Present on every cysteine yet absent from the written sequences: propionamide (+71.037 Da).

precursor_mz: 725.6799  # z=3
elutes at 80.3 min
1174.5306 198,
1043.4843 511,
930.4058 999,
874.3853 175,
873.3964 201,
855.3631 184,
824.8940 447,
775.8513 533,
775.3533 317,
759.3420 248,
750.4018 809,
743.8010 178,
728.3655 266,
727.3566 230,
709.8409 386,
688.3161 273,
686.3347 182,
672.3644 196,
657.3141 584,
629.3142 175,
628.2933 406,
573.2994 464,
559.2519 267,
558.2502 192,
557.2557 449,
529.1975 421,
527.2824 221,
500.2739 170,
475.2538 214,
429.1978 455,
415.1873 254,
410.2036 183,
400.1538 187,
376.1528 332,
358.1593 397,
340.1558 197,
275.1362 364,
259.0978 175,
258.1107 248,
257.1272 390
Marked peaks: {"y2": 275.1362, "y5": 573.2994, "y6": 672.3644, "b4": 415.1873, "b6": 657.3141, "b8": 873.3964, "b9": 930.4058, "b10": 1043.4843, "b11": 1174.5306, "y2-NH3": 258.1107, "b8-H2O": 855.3631, "a6": 629.3142, "int EDL": 358.1593, "int AEDL": 429.1978}
Sequence: VAEDLESEGLMAEEVQAVQQ, highly likely
Molecular formula: C90H147N23O37S; Theoretical neutral mass: 2174.0049 Da; Precursor mass error: +6.0 ppm; Source protein: Spectrin alpha chain, non-erythrocytic 1 (SPTAN1, Q13813); Protein positions: 1153-1172; Observed mass: 2174.018 Da; Residues the ladder does not order: V1-D4, L5-E6, S7-E8, A12-E14, Q16-V18

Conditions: The specimen is from Homo sapiens. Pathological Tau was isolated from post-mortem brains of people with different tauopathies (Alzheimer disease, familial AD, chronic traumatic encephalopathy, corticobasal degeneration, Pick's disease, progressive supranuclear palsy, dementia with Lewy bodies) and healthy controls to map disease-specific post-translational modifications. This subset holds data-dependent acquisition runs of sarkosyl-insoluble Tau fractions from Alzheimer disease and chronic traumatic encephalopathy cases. Conditions of this sample: material: cerebral cortex; clinical group: Alzheimer disease; extract: sarkosyl-insoluble fraction. Protein digestion was performed with trypsin. Acquisition was done on timsTOF Pro.